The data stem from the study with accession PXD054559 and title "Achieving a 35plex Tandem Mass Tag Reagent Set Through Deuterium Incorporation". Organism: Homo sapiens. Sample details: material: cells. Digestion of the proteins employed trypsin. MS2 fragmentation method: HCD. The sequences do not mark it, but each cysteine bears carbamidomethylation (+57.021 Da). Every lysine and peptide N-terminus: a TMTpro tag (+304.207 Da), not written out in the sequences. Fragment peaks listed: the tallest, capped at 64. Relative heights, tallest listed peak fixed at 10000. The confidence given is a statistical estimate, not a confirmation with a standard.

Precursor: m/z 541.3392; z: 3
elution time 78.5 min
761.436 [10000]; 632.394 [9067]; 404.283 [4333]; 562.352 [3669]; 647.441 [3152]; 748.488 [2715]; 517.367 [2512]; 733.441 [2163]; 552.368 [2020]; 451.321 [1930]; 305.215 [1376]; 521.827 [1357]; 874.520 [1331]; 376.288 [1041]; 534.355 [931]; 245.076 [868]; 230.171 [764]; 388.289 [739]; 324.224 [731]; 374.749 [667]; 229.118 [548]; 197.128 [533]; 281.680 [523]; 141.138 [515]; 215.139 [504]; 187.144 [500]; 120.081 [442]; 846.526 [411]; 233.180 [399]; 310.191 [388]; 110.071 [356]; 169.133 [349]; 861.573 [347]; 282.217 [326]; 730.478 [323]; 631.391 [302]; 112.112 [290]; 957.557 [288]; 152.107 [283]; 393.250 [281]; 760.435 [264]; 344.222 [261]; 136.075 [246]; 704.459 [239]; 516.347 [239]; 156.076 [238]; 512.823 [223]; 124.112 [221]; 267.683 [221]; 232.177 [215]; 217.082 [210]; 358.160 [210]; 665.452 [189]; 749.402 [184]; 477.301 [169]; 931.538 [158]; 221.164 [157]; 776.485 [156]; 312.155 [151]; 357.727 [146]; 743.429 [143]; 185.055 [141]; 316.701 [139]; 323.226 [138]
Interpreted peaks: no assignments
Hits: none found
Neutral mass: 1620.996 Da